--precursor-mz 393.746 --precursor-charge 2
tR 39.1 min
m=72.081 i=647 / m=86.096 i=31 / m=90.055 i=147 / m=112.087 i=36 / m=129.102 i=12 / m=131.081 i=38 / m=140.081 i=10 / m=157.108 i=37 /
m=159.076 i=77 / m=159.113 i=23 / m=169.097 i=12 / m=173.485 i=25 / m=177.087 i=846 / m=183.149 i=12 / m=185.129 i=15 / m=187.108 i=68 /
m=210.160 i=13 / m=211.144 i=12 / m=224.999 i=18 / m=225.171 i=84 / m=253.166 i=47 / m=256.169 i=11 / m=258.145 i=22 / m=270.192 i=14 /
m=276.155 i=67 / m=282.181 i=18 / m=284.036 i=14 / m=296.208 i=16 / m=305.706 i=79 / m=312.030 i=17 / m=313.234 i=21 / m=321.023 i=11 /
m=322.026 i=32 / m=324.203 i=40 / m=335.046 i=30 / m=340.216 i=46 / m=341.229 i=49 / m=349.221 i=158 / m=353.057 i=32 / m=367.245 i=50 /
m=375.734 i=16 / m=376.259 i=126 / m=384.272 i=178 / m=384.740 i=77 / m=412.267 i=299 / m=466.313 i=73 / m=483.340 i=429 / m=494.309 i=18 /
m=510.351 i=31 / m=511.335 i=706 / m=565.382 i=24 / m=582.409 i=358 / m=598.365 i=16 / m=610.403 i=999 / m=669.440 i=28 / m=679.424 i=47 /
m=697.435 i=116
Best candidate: RLAAVVSA
Match confidence: confident
Could also be: none in contention
Mods: none
Elemental formula: C34H63N11O10
Calculated monoisotopic mass: 785.4759 Da
Intensity explained: 88%
From protein: DNA-dependent protein kinase catalytic subunit (PRKDC, P78527)
Residues: 1447-1454
Neutral mass: 785.477 Da
Stretches of unproven order: R1-L2
Peak labels:
- Imm-V, 72.081
- Imm-L/I, 86.096
- y1, 90.055
- Imm-R-NH3, 112.087
- y2-H2O, 159.076
- internal VS-CO, 159.113
- internal VS-H2O, 169.097
- y2, 177.087
- internal LA, 185.129
- internal VS, 187.108
- b2-NH3, 253.166
- b5^2+, 256.169
- y3-H2O, 258.145
- b2, 270.192
- y3, 276.155
- b6^2+, 305.706
- a3, 313.234
- b3-NH3, 324.203
- b7-H2O^2+, 340.216
- b3, 341.229
- b7^2+, 349.221
- a4, 384.272
- precursor-H2O^2+, 384.740
- b4, 412.267
- a5, 483.340
- b5-NH3, 494.309
- b5, 511.335
- a6, 582.409
- b6, 610.403
- a7, 669.440
- b7-H2O, 679.424
- b7, 697.435

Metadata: The origin of the sample is Homo sapiens. Conditions of this sample: run type: fraction series; strain: SK-N-MC expressing HLA-A*02:01; material: cells; health: Ewing sarcoma; treatment: interferon gamma; dose: 100 IU/mL; time: 24 h; extract: HLA class I peptides (bb7.2 immunoprecipitation); fraction: 3. Protease: none. Acquisition: HCD on Orbitrap Fusion.